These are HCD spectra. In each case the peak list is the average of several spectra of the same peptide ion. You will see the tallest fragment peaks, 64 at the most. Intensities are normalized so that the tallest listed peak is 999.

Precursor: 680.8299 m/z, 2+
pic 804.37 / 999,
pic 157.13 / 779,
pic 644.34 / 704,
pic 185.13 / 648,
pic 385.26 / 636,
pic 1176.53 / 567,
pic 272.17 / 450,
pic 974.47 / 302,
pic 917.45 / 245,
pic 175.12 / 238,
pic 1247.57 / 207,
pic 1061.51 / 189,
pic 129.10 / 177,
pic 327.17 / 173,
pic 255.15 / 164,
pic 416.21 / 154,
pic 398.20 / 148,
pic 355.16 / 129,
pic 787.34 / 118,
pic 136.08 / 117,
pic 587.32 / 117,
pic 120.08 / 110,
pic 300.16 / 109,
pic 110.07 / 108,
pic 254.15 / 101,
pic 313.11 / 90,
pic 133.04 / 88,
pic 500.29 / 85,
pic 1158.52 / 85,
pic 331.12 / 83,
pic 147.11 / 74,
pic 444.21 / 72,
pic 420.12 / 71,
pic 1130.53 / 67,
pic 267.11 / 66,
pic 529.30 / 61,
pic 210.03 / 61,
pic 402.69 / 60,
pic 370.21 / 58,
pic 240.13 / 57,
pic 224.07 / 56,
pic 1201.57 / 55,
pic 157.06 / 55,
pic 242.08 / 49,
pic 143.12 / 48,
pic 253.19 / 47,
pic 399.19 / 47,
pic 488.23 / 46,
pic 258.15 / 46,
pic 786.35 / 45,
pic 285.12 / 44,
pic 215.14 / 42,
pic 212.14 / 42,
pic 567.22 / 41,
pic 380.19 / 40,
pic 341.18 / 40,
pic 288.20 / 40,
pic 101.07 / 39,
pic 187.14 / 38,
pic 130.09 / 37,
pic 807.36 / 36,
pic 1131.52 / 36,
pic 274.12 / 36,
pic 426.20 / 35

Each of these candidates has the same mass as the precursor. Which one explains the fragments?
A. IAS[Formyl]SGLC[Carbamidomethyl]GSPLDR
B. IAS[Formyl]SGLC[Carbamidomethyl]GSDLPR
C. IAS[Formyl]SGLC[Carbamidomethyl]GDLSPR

B
b and y ions with a match: 14 for A, 16 for B and 14 for C.

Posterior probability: 99%
What each peak is: 133.04 C(cam) immonium; 157.13 a2; 175.12 y1; 185.13 b2; 240.13 internal SGL-H2O; 255.15 y2-NH3; 258.15 internal SGL; 272.17 y2; 274.12 internal LC[Carbamidomethyl]; 300.16 b3; 331.12 internal AS[Formyl]SG; 385.26 y3; 402.69 y7 2+; 416.21 a5; 420.12 internal C[Carbamidomethyl]GSD; 426.20 b5-H2O; 444.21 b5; 500.29 y4; 587.32 y5; 644.34 y6; 786.35 y7-H2O; 787.34 y7-NH3; 804.37 y7; 917.45 y8; 974.47 y9; 1061.51 y10; 1158.52 y11-H2O; 1176.53 y11; 1247.57 y12